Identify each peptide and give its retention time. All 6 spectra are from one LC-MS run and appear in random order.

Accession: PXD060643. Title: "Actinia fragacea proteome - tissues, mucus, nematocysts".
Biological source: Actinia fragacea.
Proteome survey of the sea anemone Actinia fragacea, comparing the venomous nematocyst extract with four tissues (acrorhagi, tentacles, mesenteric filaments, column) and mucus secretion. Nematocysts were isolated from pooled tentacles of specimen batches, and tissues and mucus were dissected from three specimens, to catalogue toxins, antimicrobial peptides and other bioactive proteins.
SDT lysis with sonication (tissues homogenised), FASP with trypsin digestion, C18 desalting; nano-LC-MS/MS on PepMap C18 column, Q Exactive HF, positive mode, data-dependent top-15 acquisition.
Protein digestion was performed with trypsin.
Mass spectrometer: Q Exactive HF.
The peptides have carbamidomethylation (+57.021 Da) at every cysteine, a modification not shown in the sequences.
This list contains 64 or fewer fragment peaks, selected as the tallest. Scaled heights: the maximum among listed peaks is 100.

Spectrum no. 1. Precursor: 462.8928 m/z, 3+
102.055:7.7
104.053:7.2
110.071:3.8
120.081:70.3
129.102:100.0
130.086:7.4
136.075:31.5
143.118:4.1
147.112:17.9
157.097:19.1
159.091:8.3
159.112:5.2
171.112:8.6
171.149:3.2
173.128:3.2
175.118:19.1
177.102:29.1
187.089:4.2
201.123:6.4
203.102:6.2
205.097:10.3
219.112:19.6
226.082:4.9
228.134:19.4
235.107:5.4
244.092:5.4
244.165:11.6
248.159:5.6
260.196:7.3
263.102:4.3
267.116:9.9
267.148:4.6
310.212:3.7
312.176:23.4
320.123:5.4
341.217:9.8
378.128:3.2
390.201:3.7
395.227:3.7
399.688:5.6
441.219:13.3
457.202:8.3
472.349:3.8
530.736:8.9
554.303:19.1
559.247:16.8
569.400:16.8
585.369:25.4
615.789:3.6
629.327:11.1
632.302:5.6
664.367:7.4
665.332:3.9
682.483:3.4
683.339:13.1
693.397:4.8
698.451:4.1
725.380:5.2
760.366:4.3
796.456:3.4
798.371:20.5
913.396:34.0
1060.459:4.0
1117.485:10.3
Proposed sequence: GVLGFDDELEHR, 99%
Peak labels:
102.055:7.7 "E immonium"
104.053:7.2 "unknown"
110.071:3.8 "H immonium"
120.081:70.3 "F immonium"
129.102:100.0 "a2"
130.086:7.4 "unknown"
136.075:31.5 "unknown"
143.118:4.1 "internal LG-CO"
147.112:17.9 "unknown"
157.097:19.1 "b2"
159.091:8.3 "unknown"
159.112:5.2 "unknown"
171.112:8.6 "internal LG"
171.149:3.2 "unknown"
173.128:3.2 "unknown"
175.118:19.1 "y1"
177.102:29.1 "internal GF-CO"
187.089:4.2 "unknown"
201.123:6.4 "unknown"
203.102:6.2 "unknown"
205.097:10.3 "internal GF"
219.112:19.6 "unknown"
226.082:4.9 "unknown"
228.134:19.4 "unknown"
235.107:5.4 "internal FD-CO"
244.092:5.4 "unknown"
244.165:11.6 "unknown"
248.159:5.6 "unknown"
260.196:7.3 "unknown"
263.102:4.3 "internal FD"
267.116:9.9 "unknown"
267.148:4.6 "unknown"
310.212:3.7 "unknown"
312.176:23.4 "y2"
320.123:5.4 "internal GFD"
341.217:9.8 "unknown"
378.128:3.2 "internal FDD"
390.201:3.7 "unknown"
395.227:3.7 "unknown"
399.688:5.6 "y6^2"
441.219:13.3 "y3"
457.202:8.3 "y7^2"
472.349:3.8 "unknown"
530.736:8.9 "y8^2"
554.303:19.1 "y4"
559.247:16.8 "y9^2"
569.400:16.8 "unknown"
585.369:25.4 "unknown"
615.789:3.6 "y10^2"
629.327:11.1 "unknown"
632.302:5.6 "unknown"
664.367:7.4 "unknown"
665.332:3.9 "unknown"
682.483:3.4 "unknown"
683.339:13.1 "y5"
693.397:4.8 "unknown"
698.451:4.1 "unknown"
725.380:5.2 "unknown"
760.366:4.3 "unknown"
796.456:3.4 "unknown"
798.371:20.5 "y6"
913.396:34.0 "y7"
1060.459:4.0 "y8"
1117.485:10.3 "y9"
Recorded at 47.7 min

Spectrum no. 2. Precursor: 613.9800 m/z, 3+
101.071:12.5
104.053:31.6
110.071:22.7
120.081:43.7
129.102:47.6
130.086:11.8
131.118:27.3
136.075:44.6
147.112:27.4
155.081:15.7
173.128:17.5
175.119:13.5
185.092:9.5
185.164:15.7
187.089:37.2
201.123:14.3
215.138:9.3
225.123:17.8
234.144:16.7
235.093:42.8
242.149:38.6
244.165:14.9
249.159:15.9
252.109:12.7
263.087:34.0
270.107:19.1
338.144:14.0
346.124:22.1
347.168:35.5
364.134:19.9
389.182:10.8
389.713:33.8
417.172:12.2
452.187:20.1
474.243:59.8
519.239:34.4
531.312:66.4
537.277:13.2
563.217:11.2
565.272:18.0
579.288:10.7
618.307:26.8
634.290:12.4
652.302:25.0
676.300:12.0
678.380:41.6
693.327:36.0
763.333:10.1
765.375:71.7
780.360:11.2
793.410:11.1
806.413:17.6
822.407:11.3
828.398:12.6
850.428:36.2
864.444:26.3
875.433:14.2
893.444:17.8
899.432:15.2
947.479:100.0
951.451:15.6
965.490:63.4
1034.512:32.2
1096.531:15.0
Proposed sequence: IQAEHNISPGDFPSLSK, 99%
Peak labels:
101.071:12.5 "Q immonium"
104.053:31.6 "unknown"
110.071:22.7 "H immonium"
120.081:43.7 "F immonium"
129.102:47.6 "y1-H2O"
130.086:11.8 "y1-NH3"
131.118:27.3 "unknown"
136.075:44.6 "unknown"
147.112:27.4 "y1"
155.081:15.7 "internal PG"
173.128:17.5 "internal IS-CO"
175.119:13.5 "unknown"
185.092:9.5 "internal SP"
185.164:15.7 "unknown"
187.089:37.2 "unknown"
201.123:14.3 "internal IS"
215.138:9.3 "unknown"
225.123:17.8 "b2-NH3"
234.144:16.7 "y2"
235.093:42.8 "unknown"
242.149:38.6 "b2"
244.165:14.9 "unknown"
249.159:15.9 "unknown"
252.109:12.7 "internal HN"
263.087:34.0 "unknown"
270.107:19.1 "internal PGD"
338.144:14.0 "internal AEH"
346.124:22.1 "unknown"
347.168:35.5 "b6^2"
364.134:19.9 "unknown"
389.182:10.8 "unknown"
389.713:33.8 "unknown"
417.172:12.2 "internal PGDF"
452.187:20.1 "internal AEHN"
474.243:59.8 "y9^2"
519.239:34.4 "unknown"
531.312:66.4 "y5"
537.277:13.2 "unknown"
563.217:11.2 "unknown"
565.272:18.0 "unknown"
579.288:10.7 "b5"
618.307:26.8 "unknown"
634.290:12.4 "unknown"
652.302:25.0 "unknown"
676.300:12.0 "b6-NH3"
678.380:41.6 "y6"
693.327:36.0 "b6"
763.333:10.1 "unknown"
765.375:71.7 "unknown"
780.360:11.2 "unknown"
793.410:11.1 "y7"
806.413:17.6 "b7"
822.407:11.3 "unknown"
828.398:12.6 "unknown"
850.428:36.2 "y8"
864.444:26.3 "unknown"
875.433:14.2 "b8-H2O"
893.444:17.8 "b8"
899.432:15.2 "unknown"
947.479:100.0 "y9"
951.451:15.6 "unknown"
965.490:63.4 "unknown"
1034.512:32.2 "y10"
1096.531:15.0 "unknown"
Recorded at 44.2 min

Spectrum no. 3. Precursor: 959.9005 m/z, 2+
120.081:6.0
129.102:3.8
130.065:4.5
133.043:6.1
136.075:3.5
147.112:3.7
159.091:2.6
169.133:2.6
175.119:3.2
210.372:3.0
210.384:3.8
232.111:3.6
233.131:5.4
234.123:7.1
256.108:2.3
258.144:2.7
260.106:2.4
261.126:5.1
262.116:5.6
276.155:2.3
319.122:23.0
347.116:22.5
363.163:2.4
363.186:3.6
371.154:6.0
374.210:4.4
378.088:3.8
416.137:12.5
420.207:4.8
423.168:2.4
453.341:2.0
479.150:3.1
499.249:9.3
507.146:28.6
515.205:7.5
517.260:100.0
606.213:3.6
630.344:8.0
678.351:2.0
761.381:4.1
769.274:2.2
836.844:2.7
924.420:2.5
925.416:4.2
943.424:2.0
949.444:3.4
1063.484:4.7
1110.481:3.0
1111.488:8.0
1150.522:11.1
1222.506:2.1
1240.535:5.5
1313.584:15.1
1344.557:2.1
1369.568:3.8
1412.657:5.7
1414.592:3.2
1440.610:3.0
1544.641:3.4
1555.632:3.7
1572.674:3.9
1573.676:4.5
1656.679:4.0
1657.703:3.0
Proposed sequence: CWCVYSNGMMIPGSEK, 99%
Peak labels:
120.081:6.0 "unknown"
129.102:3.8 "y1-H2O"
130.065:4.5 "unknown"
133.043:6.1 "a1"
136.075:3.5 "Y immonium"
147.112:3.7 "y1"
159.091:2.6 "W immonium"
169.133:2.6 "unknown"
175.119:3.2 "unknown"
210.372:3.0 "unknown"
210.384:3.8 "unknown"
232.111:3.6 "internal CV-CO"
233.131:5.4 "unknown"
234.123:7.1 "unknown"
256.108:2.3 "unknown"
258.144:2.7 "y2-H2O"
260.106:2.4 "internal CV"
261.126:5.1 "unknown"
262.116:5.6 "unknown"
276.155:2.3 "y2"
319.122:23.0 "a2"
347.116:22.5 "b2"
363.163:2.4 "unknown"
363.186:3.6 "y3"
371.154:6.0 "internal PGSE"
374.210:4.4 "unknown"
378.088:3.8 "unknown"
416.137:12.5 "unknown"
420.207:4.8 "y4"
423.168:2.4 "internal CVY"
453.341:2.0 "unknown"
479.150:3.1 "a3"
499.249:9.3 "y5-H2O"
507.146:28.6 "b3"
515.205:7.5 "unknown"
517.260:100.0 "y5"
606.213:3.6 "b4"
630.344:8.0 "y6"
678.351:2.0 "unknown"
761.381:4.1 "y7"
769.274:2.2 "b5"
836.844:2.7 "unknown"
924.420:2.5 "unknown"
925.416:4.2 "unknown"
943.424:2.0 "unknown"
949.444:3.4 "y9"
1063.484:4.7 "y10"
1110.481:3.0 "unknown"
1111.488:8.0 "unknown"
1150.522:11.1 "y11"
1222.506:2.1 "unknown"
1240.535:5.5 "unknown"
1313.584:15.1 "y12"
1344.557:2.1 "unknown"
1369.568:3.8 "unknown"
1412.657:5.7 "y13"
1414.592:3.2 "unknown"
1440.610:3.0 "unknown"
1544.641:3.4 "unknown"
1555.632:3.7 "unknown"
1572.674:3.9 "y14"
1573.676:4.5 "y14 M+1"
1656.679:4.0 "unknown"
1657.703:3.0 "unknown"
Recorded at 60.2 min

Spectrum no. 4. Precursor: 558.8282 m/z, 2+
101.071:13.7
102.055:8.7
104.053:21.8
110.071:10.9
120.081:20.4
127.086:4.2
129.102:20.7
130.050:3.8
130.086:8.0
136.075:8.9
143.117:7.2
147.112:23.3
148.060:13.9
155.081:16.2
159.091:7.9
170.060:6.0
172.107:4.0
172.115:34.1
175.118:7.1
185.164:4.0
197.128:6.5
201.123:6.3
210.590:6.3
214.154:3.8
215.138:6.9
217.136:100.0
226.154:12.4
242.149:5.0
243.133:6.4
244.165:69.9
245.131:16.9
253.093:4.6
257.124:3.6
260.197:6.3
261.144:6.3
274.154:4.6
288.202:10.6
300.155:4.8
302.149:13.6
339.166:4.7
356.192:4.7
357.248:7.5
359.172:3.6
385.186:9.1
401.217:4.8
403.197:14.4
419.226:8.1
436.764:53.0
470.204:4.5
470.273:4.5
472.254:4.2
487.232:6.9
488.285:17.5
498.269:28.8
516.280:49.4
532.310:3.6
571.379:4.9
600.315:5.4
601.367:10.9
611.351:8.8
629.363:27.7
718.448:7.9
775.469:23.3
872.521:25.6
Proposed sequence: MIPGFTLIPK, 99%
Peak labels:
101.071:13.7 "unknown"
102.055:8.7 "unknown"
104.053:21.8 "M immonium"
110.071:10.9 "unknown"
120.081:20.4 "F immonium"
127.086:4.2 "internal PG-CO"
129.102:20.7 "y1-H2O"
130.050:3.8 "unknown"
130.086:8.0 "y1-NH3"
136.075:8.9 "unknown"
143.117:7.2 "unknown"
147.112:23.3 "y1"
148.060:13.9 "unknown"
155.081:16.2 "internal PG"
159.091:7.9 "unknown"
170.060:6.0 "unknown"
172.107:4.0 "unknown"
172.115:34.1 "unknown"
175.118:7.1 "unknown"
185.164:4.0 "unknown"
197.128:6.5 "internal TL-H2O"
201.123:6.3 "unknown"
210.590:6.3 "unknown"
214.154:3.8 "unknown"
215.138:6.9 "internal TL"
217.136:100.0 "a2"
226.154:12.4 "y2-H2O"
242.149:5.0 "unknown"
243.133:6.4 "unknown"
244.165:69.9 "y2"
245.131:16.9 "b2"
253.093:4.6 "unknown"
257.124:3.6 "unknown"
260.197:6.3 "unknown"
261.144:6.3 "unknown"
274.154:4.6 "unknown"
288.202:10.6 "unknown"
300.155:4.8 "unknown"
302.149:13.6 "internal PGF"
339.166:4.7 "unknown"
356.192:4.7 "unknown"
357.248:7.5 "y3"
359.172:3.6 "unknown"
385.186:9.1 "unknown"
401.217:4.8 "unknown"
403.197:14.4 "internal PGFT"
419.226:8.1 "internal GFTL"
436.764:53.0 "y8^2"
470.204:4.5 "unknown"
470.273:4.5 "unknown"
472.254:4.2 "unknown"
487.232:6.9 "unknown"
488.285:17.5 "unknown"
498.269:28.8 "unknown"
516.280:49.4 "internal PGFTL"
532.310:3.6 "unknown"
571.379:4.9 "y5"
600.315:5.4 "unknown"
601.367:10.9 "unknown"
611.351:8.8 "unknown"
629.363:27.7 "internal PGFTLI"
718.448:7.9 "y6"
775.469:23.3 "y7"
872.521:25.6 "y8"
Recorded at 66.5 min

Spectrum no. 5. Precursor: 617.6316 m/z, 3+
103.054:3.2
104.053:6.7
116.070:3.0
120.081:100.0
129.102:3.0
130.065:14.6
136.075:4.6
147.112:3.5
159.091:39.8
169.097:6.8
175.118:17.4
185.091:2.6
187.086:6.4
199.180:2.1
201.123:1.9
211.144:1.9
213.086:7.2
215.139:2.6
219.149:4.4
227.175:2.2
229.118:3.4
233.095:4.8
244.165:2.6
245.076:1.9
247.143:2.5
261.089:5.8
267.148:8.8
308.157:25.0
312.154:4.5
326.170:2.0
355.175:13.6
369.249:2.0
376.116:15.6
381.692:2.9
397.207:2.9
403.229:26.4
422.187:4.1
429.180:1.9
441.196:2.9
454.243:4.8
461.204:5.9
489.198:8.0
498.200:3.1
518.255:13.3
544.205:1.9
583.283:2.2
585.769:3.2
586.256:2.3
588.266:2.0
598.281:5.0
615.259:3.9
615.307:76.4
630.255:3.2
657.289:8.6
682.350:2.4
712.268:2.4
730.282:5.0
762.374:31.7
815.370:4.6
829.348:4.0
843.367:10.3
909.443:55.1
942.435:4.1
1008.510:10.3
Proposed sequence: MEDLPAWVFFPDVER, 99%
Peak labels:
103.054:3.2 "unknown"
104.053:6.7 "M immonium"
116.070:3.0 "unknown"
120.081:100.0 "F immonium"
129.102:3.0 "unknown"
130.065:14.6 "unknown"
136.075:4.6 "unknown"
147.112:3.5 "unknown"
159.091:39.8 "W immonium"
169.097:6.8 "internal PA"
175.118:17.4 "y1"
185.091:2.6 "internal PD-CO"
187.086:6.4 "unknown"
199.180:2.1 "unknown"
201.123:1.9 "internal DL-CO"
211.144:1.9 "internal LP"
213.086:7.2 "internal PD"
215.139:2.6 "unknown"
219.149:4.4 "internal VF-CO"
227.175:2.2 "unknown"
229.118:3.4 "internal DL"
233.095:4.8 "a2"
244.165:2.6 "unknown"
245.076:1.9 "internal ED"
247.143:2.5 "internal VF"
261.089:5.8 "b2"
267.148:8.8 "unknown"
308.157:25.0 "y5^2"
312.154:4.5 "internal PDV"
326.170:2.0 "internal DLP"
355.175:13.6 "internal PAW"
369.249:2.0 "unknown"
376.116:15.6 "b3"
381.692:2.9 "y6^2"
397.207:2.9 "internal DLPA"
403.229:26.4 "y3"
422.187:4.1 "unknown"
429.180:1.9 "unknown"
441.196:2.9 "internal PDVE"
454.243:4.8 "internal PAWV"
461.204:5.9 "a4"
489.198:8.0 "b4"
498.200:3.1 "unknown"
518.255:13.3 "y4"
544.205:1.9 "unknown"
583.283:2.2 "unknown"
585.769:3.2 "unknown"
586.256:2.3 "b5"
588.266:2.0 "unknown"
598.281:5.0 "y5-NH3"
615.259:3.9 "unknown"
615.307:76.4 "y5"
630.255:3.2 "unknown"
657.289:8.6 "b6"
682.350:2.4 "unknown"
712.268:2.4 "unknown"
730.282:5.0 "unknown"
762.374:31.7 "y6"
815.370:4.6 "a7"
829.348:4.0 "unknown"
843.367:10.3 "b7"
909.443:55.1 "y7"
942.435:4.1 "b8"
1008.510:10.3 "y8"
Recorded at 76.5 min

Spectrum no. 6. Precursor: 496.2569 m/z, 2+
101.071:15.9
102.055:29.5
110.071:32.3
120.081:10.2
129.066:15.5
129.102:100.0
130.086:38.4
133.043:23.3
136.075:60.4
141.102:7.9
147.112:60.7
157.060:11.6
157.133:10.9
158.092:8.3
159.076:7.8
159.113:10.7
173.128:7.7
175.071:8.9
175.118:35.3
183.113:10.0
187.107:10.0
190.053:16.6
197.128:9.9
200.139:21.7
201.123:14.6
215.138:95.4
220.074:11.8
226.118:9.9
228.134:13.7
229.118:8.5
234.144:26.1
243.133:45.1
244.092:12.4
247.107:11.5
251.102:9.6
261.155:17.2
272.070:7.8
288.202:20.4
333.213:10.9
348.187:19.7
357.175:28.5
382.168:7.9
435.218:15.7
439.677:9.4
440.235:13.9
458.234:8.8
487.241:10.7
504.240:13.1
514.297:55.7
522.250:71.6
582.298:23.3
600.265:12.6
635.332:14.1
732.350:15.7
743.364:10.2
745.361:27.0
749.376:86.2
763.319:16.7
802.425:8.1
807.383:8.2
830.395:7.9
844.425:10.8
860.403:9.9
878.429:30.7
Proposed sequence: LENLSSSNK, 99%
Peak labels:
101.071:15.9 "unknown"
102.055:29.5 "E immonium"
110.071:32.3 "unknown"
120.081:10.2 "unknown"
129.066:15.5 "unknown"
129.102:100.0 "y1-H2O"
130.086:38.4 "y1-NH3"
133.043:23.3 "unknown"
136.075:60.4 "unknown"
141.102:7.9 "unknown"
147.112:60.7 "y1"
157.060:11.6 "unknown"
157.133:10.9 "unknown"
158.092:8.3 "unknown"
159.076:7.8 "unknown"
159.113:10.7 "unknown"
173.128:7.7 "unknown"
175.071:8.9 "unknown"
175.118:35.3 "unknown"
183.113:10.0 "unknown"
187.107:10.0 "unknown"
190.053:16.6 "unknown"
197.128:9.9 "unknown"
200.139:21.7 "unknown"
201.123:14.6 "unknown"
215.138:95.4 "a2"
220.074:11.8 "unknown"
226.118:9.9 "unknown"
228.134:13.7 "unknown"
229.118:8.5 "unknown"
234.144:26.1 "unknown"
243.133:45.1 "b2"
244.092:12.4 "unknown"
247.107:11.5 "unknown"
251.102:9.6 "unknown"
261.155:17.2 "y2"
272.070:7.8 "unknown"
288.202:20.4 "unknown"
333.213:10.9 "unknown"
348.187:19.7 "y3"
357.175:28.5 "b3"
382.168:7.9 "unknown"
435.218:15.7 "y4"
439.677:9.4 "unknown"
440.235:13.9 "unknown"
458.234:8.8 "unknown"
487.241:10.7 "unknown"
504.240:13.1 "y5-H2O"
514.297:55.7 "unknown"
522.250:71.6 "y5"
582.298:23.3 "unknown"
600.265:12.6 "unknown"
635.332:14.1 "y6"
732.350:15.7 "y7-NH3"
743.364:10.2 "unknown"
745.361:27.0 "unknown"
749.376:86.2 "y7"
763.319:16.7 "unknown"
802.425:8.1 "unknown"
807.383:8.2 "unknown"
830.395:7.9 "unknown"
844.425:10.8 "unknown"
860.403:9.9 "y8-H2O"
878.429:30.7 "unknown"
Recorded at 13.1 min